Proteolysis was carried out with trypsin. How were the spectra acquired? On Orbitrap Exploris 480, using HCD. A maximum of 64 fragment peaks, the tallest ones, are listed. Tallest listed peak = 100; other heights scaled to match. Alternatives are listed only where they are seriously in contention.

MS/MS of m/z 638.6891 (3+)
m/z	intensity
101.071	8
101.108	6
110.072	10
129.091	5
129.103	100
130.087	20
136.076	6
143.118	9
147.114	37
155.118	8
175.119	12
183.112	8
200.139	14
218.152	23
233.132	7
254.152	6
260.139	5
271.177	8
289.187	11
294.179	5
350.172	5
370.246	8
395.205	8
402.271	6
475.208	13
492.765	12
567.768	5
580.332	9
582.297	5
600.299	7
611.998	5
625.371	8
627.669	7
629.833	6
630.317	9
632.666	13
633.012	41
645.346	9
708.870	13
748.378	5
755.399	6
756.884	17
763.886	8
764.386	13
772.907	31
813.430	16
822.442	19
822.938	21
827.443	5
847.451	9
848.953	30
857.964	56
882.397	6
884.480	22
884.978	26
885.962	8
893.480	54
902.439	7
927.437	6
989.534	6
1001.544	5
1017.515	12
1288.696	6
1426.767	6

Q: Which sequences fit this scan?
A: KAAVQQEASSLRNELAAK (very high, 99%)

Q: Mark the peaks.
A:
- y1, 147.114
- y2, 218.152
- y3, 289.187
- y4, 402.271
- y6, 645.346
- y11(2+), 580.332
- y12, 1288.696
- y13(2+), 708.870
- y14(2+), 772.907
- y15(2+), 822.442
- y16(2+), 857.964
- y17(2+), 893.480
- b2, 200.139
- b3, 271.177
- b4, 370.246
- b7, 755.399
- b14(2+), 756.884
- b15(2+), 813.430
- b16(2+), 848.953
- b17(2+), 884.480
- y1-H2O, 129.103
- y1-NH3, 130.087
- y14-H2O(2+), 763.886
- y14-NH3(2+), 764.386
- y17-NH3(2+), 884.978
- b2-NH3, 183.112
- b3-NH3, 254.152
- b14-NH3(2+), 748.378
- a1, 101.108
- parent-NH3(3+), 633.012
- immonium Q, 101.071
- y15(2+) 13C, 822.938

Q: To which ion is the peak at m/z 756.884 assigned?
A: The peak at m/z 756.884 belongs to b14(2+), i.e. the first 14 residues (KAAVQQEASSLRNE), charge 2+.

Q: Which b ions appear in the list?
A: b2, b3, b4, b7, b14, b15, b16 and b17.

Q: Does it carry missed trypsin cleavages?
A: 2, namely after K1 and R12.

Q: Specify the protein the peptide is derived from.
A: NlpC/P60 family (DEACI_1563, A0A8S0W3F5), residues 195 to 212.